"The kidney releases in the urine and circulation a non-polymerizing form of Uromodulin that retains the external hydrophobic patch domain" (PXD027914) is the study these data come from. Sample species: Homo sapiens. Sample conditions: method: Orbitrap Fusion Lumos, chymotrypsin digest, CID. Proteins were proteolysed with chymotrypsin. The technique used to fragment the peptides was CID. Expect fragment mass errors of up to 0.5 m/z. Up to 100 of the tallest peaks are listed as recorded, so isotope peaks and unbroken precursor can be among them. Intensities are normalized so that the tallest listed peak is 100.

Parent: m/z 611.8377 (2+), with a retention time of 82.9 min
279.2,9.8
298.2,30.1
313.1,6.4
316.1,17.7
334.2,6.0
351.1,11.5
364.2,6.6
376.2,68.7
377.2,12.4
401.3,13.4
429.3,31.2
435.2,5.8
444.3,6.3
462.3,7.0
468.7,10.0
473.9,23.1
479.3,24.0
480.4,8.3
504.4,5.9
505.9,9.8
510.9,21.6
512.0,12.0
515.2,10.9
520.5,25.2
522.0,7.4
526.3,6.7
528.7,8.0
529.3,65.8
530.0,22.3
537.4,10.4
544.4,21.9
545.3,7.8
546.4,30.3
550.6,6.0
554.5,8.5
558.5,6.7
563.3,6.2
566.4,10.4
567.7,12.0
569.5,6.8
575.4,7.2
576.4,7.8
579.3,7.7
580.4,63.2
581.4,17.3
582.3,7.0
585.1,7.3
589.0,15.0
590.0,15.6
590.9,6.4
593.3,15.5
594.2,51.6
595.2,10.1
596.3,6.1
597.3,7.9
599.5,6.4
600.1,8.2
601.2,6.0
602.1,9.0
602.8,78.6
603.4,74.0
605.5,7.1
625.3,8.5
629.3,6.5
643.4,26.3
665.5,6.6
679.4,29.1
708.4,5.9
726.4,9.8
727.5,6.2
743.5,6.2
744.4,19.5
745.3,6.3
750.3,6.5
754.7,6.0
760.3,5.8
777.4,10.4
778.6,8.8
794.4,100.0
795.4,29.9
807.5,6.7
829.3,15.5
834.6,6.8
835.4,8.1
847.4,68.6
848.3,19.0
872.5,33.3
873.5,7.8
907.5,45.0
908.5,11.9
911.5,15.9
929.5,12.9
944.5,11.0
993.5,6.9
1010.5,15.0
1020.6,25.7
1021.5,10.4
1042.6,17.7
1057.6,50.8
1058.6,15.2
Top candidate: TTLIDVTKGQF
Confidence: very high, 99%
Precursor mass error: +0.3 ppm | Bond coverage: 9 of 10 | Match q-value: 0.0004 | Neutral mass: 1221.661 Da
Assigned peaks: y(3) 351.1, y(4) 479.3, y(5) 580.4, y(6) 679.4, y(7) 794.4, y(8) 907.5, y(9) 1020.6, y(9)++ 510.9, b(3) 316.1, b(4) 429.3, b(5) 544.4, b(6) 643.4, b(7) 744.4, b(8) 872.5, b(9) 929.5, b(10) 1057.6, b(10)++ 529.3, y(3)-NH3 334.2, y(4)-NH3 462.3, y(5)-NH3 563.3, y(7)-NH3 777.4, b(3)-H2O 298.2, b(5)-H2O 526.3, b(6)-H2O 625.3, b(7)-H2O 726.4, b(9)-H2O 911.5, a(4) 401.3, precursor-H2O++ 602.8, y(4) 13C 480.4, b(5) 13C 545.3, y(5) 13C 581.4, b(7) 13C 745.3, y(7) 13C 795.4, b(8) 13C 873.5, y(8) 13C 908.5, y(9) 13C 1021.5, b(10) 13C 1058.6